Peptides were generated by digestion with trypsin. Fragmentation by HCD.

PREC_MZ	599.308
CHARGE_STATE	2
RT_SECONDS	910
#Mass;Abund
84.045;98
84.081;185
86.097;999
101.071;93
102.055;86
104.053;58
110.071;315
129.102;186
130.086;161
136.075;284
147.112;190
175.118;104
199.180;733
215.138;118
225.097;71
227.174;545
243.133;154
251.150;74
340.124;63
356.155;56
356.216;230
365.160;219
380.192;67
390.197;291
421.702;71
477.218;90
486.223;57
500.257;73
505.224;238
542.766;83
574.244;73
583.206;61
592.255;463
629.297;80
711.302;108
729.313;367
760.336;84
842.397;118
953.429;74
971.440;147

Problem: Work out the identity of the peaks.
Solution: y1 +K (147.11); y4 +GGE (390.20); y5 +N[Deamidated] (505.22); y6 +S (592.26); y7 +H (729.31); y7^2 (365.16); y8 +I (842.40); y8^2 (421.70); y9 +E (971.44); y9^2 (486.22); y10^2 +L (542.77); b2 +LL (227.17); b3 +E (356.22); y1-H2O (129.10); y1-NH3 (130.09); y6-H2O (574.24); y7-H2O (711.30); y7-H2O^2 (356.16); y9-H2O (953.43); y9-H2O^2 (477.22); a2 (199.18); internal LE-CO (215.14); internal HS (225.10); internal LE (243.13); internal IH (251.15); internal HSN[Deamidated] (340.12); internal EIH (380.19); immonium E-H2O (84.05); immonium K-NH3 (84.08); immonium L/I (86.10); immonium E (102.06); immonium H (110.07)

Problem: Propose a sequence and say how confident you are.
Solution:
1. LLEIHSN[Deamidated]GGEK, 0.99

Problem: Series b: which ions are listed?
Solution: b2 and b3.